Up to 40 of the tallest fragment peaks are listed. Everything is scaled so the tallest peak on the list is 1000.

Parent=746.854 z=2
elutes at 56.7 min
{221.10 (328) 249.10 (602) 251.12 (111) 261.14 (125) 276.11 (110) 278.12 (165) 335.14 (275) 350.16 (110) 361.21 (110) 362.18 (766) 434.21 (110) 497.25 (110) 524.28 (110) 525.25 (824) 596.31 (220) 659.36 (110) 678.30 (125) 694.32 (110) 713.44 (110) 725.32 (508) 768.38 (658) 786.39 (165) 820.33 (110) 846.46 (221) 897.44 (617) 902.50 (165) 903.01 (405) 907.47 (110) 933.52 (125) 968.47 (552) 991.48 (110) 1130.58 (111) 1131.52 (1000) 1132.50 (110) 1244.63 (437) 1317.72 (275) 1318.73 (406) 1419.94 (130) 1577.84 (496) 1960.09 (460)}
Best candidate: (pyro)-QHIYAEPFYWR (prob. 99%)
Calculated mass: 1491.6935 Da; Matched intensity: 55%; Cleavages seen: 6 of 10; Taxon: Mus musculus; Precursor neutral mass: 1491.693 Da; Residues whose order the peaks leave open: Q1-H2, P7-Y9, W10-R11
Fragment annotation: 221.10 = a2, 249.10 = b2, 362.18 = b3, 525.25 = b4, 725.32 = b6, 768.38 = y5, 897.44 = y6, 968.47 = y7, 1131.52 = y8, 1132.50 = b9, 1244.63 = y9

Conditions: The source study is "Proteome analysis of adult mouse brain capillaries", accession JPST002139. The sample is from Mus musculus. Recorded for this sample: time: adult. Peptides were produced with trypsin as the protease. Acquired on TripleTOF 5600.